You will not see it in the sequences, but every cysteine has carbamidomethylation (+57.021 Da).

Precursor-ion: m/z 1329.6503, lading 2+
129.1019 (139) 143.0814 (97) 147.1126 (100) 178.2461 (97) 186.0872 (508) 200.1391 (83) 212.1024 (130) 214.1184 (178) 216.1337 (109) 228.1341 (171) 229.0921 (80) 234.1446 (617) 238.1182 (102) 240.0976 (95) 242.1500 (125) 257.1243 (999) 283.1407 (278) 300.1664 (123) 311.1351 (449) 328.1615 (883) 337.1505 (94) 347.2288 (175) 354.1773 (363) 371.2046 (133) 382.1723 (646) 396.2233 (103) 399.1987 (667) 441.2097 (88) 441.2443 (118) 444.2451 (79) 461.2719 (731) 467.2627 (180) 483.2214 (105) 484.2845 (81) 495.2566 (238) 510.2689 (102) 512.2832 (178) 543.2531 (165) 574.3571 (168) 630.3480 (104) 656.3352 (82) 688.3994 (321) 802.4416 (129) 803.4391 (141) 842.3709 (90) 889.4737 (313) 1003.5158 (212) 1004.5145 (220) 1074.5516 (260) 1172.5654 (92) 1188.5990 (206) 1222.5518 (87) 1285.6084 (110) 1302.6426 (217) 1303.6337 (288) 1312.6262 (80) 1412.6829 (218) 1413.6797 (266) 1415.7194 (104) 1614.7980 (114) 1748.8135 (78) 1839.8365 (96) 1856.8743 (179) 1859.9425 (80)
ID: not identified
Neutral mass: 2657.286 Da

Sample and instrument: The sample originates from Prevotella intermedia ATCC 25611 = DSM 20706. Sample conditions: strain: ATCC 25611; medium: brain-heart infusion and tryptic soy broth with hemin, vitamin K and cysteine; time: 24 h growth. Protease: trypsin. MS used: Orbitrap Fusion Lumos.